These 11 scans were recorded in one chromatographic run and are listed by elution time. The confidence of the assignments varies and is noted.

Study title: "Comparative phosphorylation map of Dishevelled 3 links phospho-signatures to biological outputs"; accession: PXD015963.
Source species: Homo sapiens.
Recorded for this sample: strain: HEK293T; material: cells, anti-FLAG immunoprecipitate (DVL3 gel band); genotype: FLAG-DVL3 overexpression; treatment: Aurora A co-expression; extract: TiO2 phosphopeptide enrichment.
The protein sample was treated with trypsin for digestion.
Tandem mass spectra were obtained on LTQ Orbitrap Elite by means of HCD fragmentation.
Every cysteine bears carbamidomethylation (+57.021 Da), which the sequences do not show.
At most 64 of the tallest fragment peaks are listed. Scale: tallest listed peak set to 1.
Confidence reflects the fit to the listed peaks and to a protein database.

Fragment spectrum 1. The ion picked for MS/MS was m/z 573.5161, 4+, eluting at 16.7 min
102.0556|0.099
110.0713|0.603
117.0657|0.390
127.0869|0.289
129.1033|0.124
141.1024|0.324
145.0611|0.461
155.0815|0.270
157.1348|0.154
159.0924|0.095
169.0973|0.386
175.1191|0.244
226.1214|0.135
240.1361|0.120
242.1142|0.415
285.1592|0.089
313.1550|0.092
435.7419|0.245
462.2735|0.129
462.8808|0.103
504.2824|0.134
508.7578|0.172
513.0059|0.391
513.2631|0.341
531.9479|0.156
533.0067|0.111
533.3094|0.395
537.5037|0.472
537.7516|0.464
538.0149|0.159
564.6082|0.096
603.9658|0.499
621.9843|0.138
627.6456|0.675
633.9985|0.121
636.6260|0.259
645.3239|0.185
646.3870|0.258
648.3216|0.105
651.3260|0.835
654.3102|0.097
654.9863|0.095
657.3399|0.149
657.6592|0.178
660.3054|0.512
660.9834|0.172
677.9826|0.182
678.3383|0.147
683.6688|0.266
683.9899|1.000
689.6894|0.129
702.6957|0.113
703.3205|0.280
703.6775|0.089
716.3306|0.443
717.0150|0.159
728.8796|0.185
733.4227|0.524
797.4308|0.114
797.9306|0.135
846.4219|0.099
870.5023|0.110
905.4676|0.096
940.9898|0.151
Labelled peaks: imm E = 102.06 | imm H = 110.07 | a2+ = 117.07 | b2+ = 145.06 | y1+ = 175.12 | internal-GPA = 226.12 | internal-PAA = 240.14 | b3+ = 242.11 | a4+ = 285.16 | b4+ = 313.16 | y8++ = 435.74 | y4+ = 462.27 | y9++ = 504.28 | y5+ = 533.31 | y19++++ = 537.50 | y19++++ isotope = 537.75 | y14+++ = 564.61 | y16+++ = 636.63 | y6+ = 646.39 | y17+++ = 660.31 | y18+++ = 683.99 | y19+++ = 716.33 | y13-H3PO4++ = 728.88 | y7+ = 733.42
Call: SGPAASEHS(+79.97)HRSHHSLASSLR
Conf.: 0.50
Other candidates: SGPAASEHSHRS(+79.97)HHSLASSLR (confidence 0.35); SGPAAS(+79.97)EHSHRSHHSLASSLR (confidence 0.10)
Source protein: Segment polarity protein dishevelled homolog DVL-3 (DVL3, Q92997) | Species: Homo sapiens

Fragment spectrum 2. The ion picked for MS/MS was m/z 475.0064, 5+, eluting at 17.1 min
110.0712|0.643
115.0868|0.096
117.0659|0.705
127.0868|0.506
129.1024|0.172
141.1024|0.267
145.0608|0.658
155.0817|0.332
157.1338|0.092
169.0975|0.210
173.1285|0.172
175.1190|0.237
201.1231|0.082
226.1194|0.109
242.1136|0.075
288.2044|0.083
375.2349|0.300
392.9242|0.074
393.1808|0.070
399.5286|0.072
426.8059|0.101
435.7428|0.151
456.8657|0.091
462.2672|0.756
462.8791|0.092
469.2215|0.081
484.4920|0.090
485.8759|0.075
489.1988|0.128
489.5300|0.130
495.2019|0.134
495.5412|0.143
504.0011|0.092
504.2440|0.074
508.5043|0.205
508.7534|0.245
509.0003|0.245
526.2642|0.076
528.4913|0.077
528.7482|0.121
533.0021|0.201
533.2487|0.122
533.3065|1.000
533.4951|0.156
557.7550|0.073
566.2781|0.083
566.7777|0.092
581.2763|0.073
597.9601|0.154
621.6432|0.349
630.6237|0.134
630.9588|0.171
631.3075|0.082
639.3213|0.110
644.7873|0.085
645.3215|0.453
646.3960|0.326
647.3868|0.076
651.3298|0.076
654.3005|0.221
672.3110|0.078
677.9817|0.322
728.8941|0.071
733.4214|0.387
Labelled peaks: imm H = 110.07 | a2+ = 117.07 | internal-GP-CO = 127.09 | internal-PA-CO = 141.10 | b2+ = 145.06 | internal-GP = 155.08 | internal-PA = 169.10 | internal-SL-CO = 173.13 | y1+ = 175.12 | internal-SL = 201.12 | internal-GPA = 226.12 | b3+ = 242.11 | y2+ = 288.20 | y3+ = 375.23 | y8++ = 435.74 | y4+ = 462.27 | y5+ = 533.31 | y7+ = 733.42
Call: SGPAAS(+79.97)EHS(+79.97)HRSHHSLASSLR
Conf.: 0.45
Other candidates: SGPAAS(+79.97)EHSHRS(+79.97)HHSLASSLR (confidence 0.30); SGPAASEHS(+79.97)HRS(+79.97)HHSLASSLR (confidence 0.25)
Source protein: Segment polarity protein dishevelled homolog DVL-3 (DVL3, Q92997) | Species: Homo sapiens

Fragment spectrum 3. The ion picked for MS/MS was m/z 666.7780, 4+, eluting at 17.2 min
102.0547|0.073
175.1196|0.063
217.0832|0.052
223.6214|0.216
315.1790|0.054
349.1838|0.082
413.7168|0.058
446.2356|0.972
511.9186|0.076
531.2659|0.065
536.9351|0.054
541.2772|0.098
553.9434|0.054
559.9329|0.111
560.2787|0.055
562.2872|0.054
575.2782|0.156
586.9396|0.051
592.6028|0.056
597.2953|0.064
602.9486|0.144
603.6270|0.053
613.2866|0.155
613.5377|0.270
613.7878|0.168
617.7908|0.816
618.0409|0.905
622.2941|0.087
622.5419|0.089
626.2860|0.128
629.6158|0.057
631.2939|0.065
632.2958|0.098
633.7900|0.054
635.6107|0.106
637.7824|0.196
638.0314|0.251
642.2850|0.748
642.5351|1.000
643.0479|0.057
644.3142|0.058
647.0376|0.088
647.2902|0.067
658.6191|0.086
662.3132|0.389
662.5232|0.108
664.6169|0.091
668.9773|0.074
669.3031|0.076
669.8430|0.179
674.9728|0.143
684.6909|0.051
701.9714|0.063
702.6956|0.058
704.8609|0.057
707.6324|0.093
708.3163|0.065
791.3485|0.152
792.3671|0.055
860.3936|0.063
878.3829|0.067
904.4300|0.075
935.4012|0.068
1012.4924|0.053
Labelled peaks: imm E = 102.05 | y1+ = 175.12 | y4++ = 223.62 | b3+ = 315.18 | y3+ = 349.18 | b7++ = 413.72 | y4+ = 446.24 | b5+ = 541.28 | b10++ = 562.29 | y5+ = 575.28 | precursor-H3PO4++++ = 642.29 | precursor-H3PO4++++ isotope = 642.54 | y6+ = 662.31 | precursor-NH3++++ = 662.52 | b12++ = 669.84 | y7+ = 791.35 | y8+ = 878.38 | y9+ = 935.40
Call: TGRPEERAPESKS(+79.97)GS(+79.97)GSESEPSSR
Conf.: 0.70
Other candidates: TGRPEERAPESKSGS(+79.97)GS(+79.97)ESEPSSR (confidence 0.10); TGRPEERAPES(+79.97)KS(+79.97)GSGSESEPSSR (confidence 0.05); TGRPEERAPES(+79.97)KSGS(+79.97)GSESEPSSR (confidence 0.05)
Source protein: Segment polarity protein dishevelled homolog DVL-2 (DVL2, O14641) | Species: Homo sapiens

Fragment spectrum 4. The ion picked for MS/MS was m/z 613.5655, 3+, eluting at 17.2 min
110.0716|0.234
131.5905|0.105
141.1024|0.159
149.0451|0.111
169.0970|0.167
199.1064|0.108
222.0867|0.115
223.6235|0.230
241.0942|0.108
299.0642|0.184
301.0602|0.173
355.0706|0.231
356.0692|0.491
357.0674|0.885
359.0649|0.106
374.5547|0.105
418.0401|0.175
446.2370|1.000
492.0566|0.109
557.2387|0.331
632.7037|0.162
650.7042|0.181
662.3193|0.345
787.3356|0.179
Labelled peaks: a2+ = 141.10 | b2+ = 169.10 | y4++ = 223.62 | y4+ = 446.24 | b12++ = 632.70 | y6+ = 662.32
Call: APES(+79.97)KSGSGS(+79.97)ESEPSSR
Conf.: 0.15
Other candidates: APESKSGS(+79.97)GS(+79.97)ESEPSSR (confidence 0.15); APESKS(+79.97)GSGS(+79.97)ESEPSSR (confidence 0.15); APES(+79.97)KSGS(+79.97)GSESEPSSR (confidence 0.15)

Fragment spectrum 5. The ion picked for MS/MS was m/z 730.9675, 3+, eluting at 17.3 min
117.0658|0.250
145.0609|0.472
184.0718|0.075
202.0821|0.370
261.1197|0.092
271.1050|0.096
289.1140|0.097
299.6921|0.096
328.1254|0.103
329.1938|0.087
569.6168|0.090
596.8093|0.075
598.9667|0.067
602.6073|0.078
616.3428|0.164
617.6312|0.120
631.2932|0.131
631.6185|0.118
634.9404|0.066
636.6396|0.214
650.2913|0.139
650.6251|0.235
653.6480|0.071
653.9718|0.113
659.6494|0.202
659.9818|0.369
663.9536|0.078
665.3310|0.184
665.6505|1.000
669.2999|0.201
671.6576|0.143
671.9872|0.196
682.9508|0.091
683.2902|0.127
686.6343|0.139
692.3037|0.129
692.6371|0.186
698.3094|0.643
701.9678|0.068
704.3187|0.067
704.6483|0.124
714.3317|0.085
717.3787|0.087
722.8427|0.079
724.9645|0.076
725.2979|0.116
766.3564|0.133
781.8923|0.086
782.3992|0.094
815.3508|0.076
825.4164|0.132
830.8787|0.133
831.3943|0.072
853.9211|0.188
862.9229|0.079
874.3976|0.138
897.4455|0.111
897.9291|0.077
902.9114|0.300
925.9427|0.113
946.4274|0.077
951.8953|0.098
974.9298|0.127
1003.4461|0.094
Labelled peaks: a2+ = 117.07 | b2+ = 145.06 | b3-H2O+ = 184.07 | b3+ = 202.08 | a4+ = 261.12 | b4-H2O+ = 271.11 | b4+ = 289.11 | y5++ = 299.69 | b5-H2O+ = 328.13 | y3+ = 329.19 | y11-H3PO4++ = 665.33 | y18+++ = 682.95 | y18+++ isotope = 683.29 | precursor-H3PO4+++ = 698.31 | y12-H3PO4++ = 722.84 | precursor-H2O+++ = 724.96 | precursor-NH3+++ = 725.30 | y13-H3PO4++ = 766.36 | y13++ = 815.35 | y14-H3PO4++ = 830.88 | y15-H3PO4++ = 874.40 | y16-H3PO4++ = 902.91 | y17-H3PO4++ = 946.43 | y16++ = 951.90 | y18-H3PO4++ = 974.93 | y19-H3PO4++ = 1003.45
Call: SGGSGSESDHTTRS(+79.97)S(+79.97)LRGPR
Conf.: 0.25
Other candidates: SGGSGSESDHT(+79.97)TRSS(+79.97)LRGPR (confidence 0.20); SGGSGSESDHTT(+79.97)RSS(+79.97)LRGPR (confidence 0.15); SGGSGSESDHT(+79.97)TRS(+79.97)SLRGPR (confidence 0.15)

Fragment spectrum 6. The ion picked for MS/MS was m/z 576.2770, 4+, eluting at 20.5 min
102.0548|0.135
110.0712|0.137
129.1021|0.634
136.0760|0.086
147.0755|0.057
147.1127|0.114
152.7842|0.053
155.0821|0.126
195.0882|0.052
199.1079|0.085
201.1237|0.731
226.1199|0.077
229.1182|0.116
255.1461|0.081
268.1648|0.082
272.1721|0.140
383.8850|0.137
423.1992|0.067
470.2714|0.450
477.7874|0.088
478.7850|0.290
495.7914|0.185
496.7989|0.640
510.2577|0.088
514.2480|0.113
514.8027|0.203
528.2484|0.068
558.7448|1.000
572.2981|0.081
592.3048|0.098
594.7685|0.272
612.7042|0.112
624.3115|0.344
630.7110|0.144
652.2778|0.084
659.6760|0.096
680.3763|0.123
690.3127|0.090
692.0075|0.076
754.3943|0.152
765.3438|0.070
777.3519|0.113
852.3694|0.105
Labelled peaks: imm H = 110.07 | a2+ = 201.12 | b2+ = 229.12 | y2-NH3+ = 255.15 | internal-PGL = 268.16 | y2+ = 272.17 | b4+ = 423.20 | y4+ = 470.27 | b10++ = 528.25 | y11++ = 624.31 | b6+ = 652.28 | y19+++ = 692.01 | y7-H3PO4+ = 754.39 | y6+ = 765.34 | y7+ = 852.37
Call: DLGHNDKSSTPGLKSNT(+79.97)PTPR
Conf.: 0.75
Other candidates: DLGHNDKSSTPGLKS(+79.97)NTPTPR (confidence 0.10)
Source protein: Transducin-like enhancer protein 3 (TLE3, Q04726) | Species: Homo sapiens

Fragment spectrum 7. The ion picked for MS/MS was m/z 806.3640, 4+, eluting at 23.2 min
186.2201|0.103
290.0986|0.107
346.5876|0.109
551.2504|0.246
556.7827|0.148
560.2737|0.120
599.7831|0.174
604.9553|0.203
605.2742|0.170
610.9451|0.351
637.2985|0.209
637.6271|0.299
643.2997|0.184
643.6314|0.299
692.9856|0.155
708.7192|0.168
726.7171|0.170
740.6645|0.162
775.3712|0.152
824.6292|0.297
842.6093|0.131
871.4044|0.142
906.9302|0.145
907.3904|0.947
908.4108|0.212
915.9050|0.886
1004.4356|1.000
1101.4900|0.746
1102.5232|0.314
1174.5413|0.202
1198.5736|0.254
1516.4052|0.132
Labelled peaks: y10++ = 551.25 | y11++ = 599.78 | b16+++ = 610.95 | b17+++ = 643.30 | b17+++ isotope = 643.63 | y8+ = 907.39 | b16++ = 915.91 | y9+ = 1004.44 | y10+ = 1101.49 | b22-NH3++ = 1198.57
Call: QQSQPAKESS(+79.97)PPREEAPPPPPPTEDSCAK
Conf.: 0.40
Other candidates: QQSQPAKES(+79.97)SPPREEAPPPPPPTEDSCAK (confidence 0.10); QQS(+79.97)QPAKESSPPREEAPPPPPPTEDSCAK (confidence 0.05)

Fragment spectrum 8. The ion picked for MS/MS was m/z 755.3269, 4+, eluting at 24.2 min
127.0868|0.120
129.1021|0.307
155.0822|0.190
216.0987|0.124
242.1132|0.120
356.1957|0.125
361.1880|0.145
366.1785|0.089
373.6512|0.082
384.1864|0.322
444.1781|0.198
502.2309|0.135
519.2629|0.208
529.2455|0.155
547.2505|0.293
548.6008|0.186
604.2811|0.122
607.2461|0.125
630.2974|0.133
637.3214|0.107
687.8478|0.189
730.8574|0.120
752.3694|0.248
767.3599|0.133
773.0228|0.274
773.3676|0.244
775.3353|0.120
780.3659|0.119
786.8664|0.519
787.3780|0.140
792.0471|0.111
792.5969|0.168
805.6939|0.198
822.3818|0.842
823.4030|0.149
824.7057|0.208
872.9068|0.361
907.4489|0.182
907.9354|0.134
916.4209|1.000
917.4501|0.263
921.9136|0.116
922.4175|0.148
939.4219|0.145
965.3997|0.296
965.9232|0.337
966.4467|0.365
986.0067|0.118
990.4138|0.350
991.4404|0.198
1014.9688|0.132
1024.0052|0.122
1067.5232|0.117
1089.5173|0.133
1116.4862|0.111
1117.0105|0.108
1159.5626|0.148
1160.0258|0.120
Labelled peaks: internal-GP-CO = 127.09 | internal-GP = 155.08 | b3+ = 216.10 | internal-GPS = 242.11 | a5+ = 356.20 | b5-H2O+ = 366.18 | b5+ = 384.19 | a6+ = 519.26 | b6-H2O+ = 529.25 | b6+ = 547.25 | b7+ = 604.28 | y10++ = 637.32 | y11++ = 687.85 | y12++ = 752.37 | y13-H3PO4++ = 786.87 | y21+++ = 805.69 | y14-H3PO4++ = 822.38 | y22+++ = 824.71 | y15-H3PO4++ = 872.91 | y16-H3PO4++ = 916.42 | y15++ = 921.91 | y15++ isotope = 922.42 | y16++ = 965.40 | b11+ = 990.41 | y17++ = 1014.97
Call: TGGPAYGPSSDVSTAS(+79.97)ETESEKREEPNR
Conf.: 0.85
Formula: C119H189N36O54P | Source protein: RNA-binding protein FXR2 (FXR2, P51116) | Species: Homo sapiens

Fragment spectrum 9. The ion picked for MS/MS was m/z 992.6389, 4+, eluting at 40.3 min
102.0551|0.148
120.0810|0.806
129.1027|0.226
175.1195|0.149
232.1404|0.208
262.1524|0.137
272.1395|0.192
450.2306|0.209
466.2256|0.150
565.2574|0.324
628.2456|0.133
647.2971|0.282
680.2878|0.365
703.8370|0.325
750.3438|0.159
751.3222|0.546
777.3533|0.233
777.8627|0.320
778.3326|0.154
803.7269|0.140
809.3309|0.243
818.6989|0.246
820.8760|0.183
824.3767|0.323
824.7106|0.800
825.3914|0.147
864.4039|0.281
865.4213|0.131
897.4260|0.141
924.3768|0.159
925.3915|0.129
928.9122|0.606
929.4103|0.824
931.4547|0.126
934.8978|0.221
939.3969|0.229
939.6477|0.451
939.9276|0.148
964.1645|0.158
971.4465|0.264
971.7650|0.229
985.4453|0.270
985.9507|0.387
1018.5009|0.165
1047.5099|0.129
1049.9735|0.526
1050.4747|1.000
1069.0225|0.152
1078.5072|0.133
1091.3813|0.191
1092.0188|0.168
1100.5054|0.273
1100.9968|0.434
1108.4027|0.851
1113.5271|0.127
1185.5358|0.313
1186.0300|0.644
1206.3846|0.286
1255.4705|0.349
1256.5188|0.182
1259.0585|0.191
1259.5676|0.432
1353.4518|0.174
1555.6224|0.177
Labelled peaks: imm E = 102.06 | imm F = 120.08 | y1+ = 175.12 | y2+ = 262.15 | y4+ = 450.23 | b8++ = 466.23 | y5+ = 565.26 | y11-H3PO4++ = 628.25 | b12++ = 647.30 | y6+ = 680.29 | b13++ = 703.84 | b14++ = 777.35 | y7+ = 809.33 | b15++ = 820.88 | b17++ = 928.91 | b17++ isotope = 929.41 | b18++ = 985.45 | b18++ isotope = 985.95 | b19++ = 1049.97 | b19++ isotope = 1050.47 | b20++ = 1100.51 | y10-H3PO4+ = 1108.40 | b22-H3PO4++ = 1185.54 | b22-H3PO4++ isotope = 1186.03 | y10+ = 1206.38 | y11-H3PO4+ = 1255.47 | b23-H3PO4++ = 1259.06 | b23-H3PO4++ isotope = 1259.57 | y11+ = 1353.45
Call: RREPGGYDSSSTLM(+15.99)SSELETT(+79.97)SFFDS(+79.97)DEDDSTSR
Conf.: 0.45
Other candidates: RREPGGYDSSSTLM(+15.99)SSELETTS(+79.97)FFDS(+79.97)DEDDSTSR (confidence 0.45); RREPGGYDSSSTLM(+15.99)SSELET(+79.97)TSFFDS(+79.97)DEDDSTSR (confidence 0.10)
Source protein: Segment polarity protein dishevelled homolog DVL-3 (DVL3, Q92997) | Species: Homo sapiens

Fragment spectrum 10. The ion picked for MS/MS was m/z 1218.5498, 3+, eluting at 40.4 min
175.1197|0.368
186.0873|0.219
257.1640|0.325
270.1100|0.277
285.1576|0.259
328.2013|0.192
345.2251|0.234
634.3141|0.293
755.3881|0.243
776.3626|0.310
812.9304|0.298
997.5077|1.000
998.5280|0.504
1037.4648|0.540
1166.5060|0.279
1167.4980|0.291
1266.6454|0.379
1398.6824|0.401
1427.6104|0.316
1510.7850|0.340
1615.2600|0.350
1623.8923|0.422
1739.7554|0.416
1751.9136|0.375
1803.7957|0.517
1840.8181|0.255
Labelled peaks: y1+ = 175.12 | b3+ = 186.09 | y2-NH3+ = 257.16 | internal-PGD = 270.11 | b4+ = 285.16 | y3-NH3+ = 328.20 | y3+ = 345.23 | b9+ = 755.39 | y7+ = 776.36 | b11+ = 997.51 | y12+ = 1427.61
Call: GGAVAADGRIEPGDM(+15.99)LLQVNDMNFENM(+15.99)SNDDAVR
Conf.: 0.35
Other candidates: GGAVAADGRIEPGDMLLQVNDM(+15.99)NFENM(+15.99)SNDDAVR (confidence 0.15); GGAVAADGRIEPGDM(+15.99)LLQVNDM(+15.99)NFENMSNDDAVR (confidence 0.05)

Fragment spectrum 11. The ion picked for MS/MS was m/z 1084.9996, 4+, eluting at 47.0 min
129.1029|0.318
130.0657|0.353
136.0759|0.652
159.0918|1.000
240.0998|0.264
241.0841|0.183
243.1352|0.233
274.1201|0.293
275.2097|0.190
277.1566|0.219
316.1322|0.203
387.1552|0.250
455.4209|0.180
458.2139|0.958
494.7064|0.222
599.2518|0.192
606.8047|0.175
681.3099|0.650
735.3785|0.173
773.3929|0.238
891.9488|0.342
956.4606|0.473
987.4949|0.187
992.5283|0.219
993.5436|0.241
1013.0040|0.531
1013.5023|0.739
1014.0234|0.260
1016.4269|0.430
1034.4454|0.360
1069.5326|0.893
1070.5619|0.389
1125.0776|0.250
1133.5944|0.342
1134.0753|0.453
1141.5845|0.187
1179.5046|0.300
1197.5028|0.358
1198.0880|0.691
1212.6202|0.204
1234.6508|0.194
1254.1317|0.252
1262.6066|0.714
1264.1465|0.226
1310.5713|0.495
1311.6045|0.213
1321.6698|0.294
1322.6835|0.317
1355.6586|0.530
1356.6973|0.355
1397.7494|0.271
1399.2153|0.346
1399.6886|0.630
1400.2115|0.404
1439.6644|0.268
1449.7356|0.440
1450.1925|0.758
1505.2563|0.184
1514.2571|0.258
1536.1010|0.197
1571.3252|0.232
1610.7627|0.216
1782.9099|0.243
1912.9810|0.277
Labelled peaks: y1-H2O+ = 129.10 | imm Y = 136.08 | imm W = 159.09 | a2+ = 274.12 | y2+ = 275.21 | internal-EEQ = 387.16 | b3+ = 458.21 | b10++ = 599.25 | b11-H3PO4++ = 606.80 | b6-H3PO4+ = 681.31 | y6+ = 735.38 | y14++ = 891.95 | y15++ = 956.46 | y8+ = 992.53 | y16++ = 1013.00 | y16++ isotope = 1013.50 | y17++ = 1069.53 | y18-NH3++ = 1125.08 | y18++ = 1133.59 | b10+ = 1197.50 | y19++ = 1198.09 | y10+ = 1234.65 | y20++ = 1262.61 | b11+ = 1310.57 | y21++ = 1355.66
Call: DWRPGS(+79.97)PGTYLETSWEEQLLEQQEYLEKEMEEAKK
Conf.: 0.80
Other candidates: DWRPGSPGTY(+79.97)LETSWEEQLLEQQEYLEKEMEEAKK (confidence 0.05)
Source protein: Dixin (DIXDC1, Q155Q3) | Species: Homo sapiens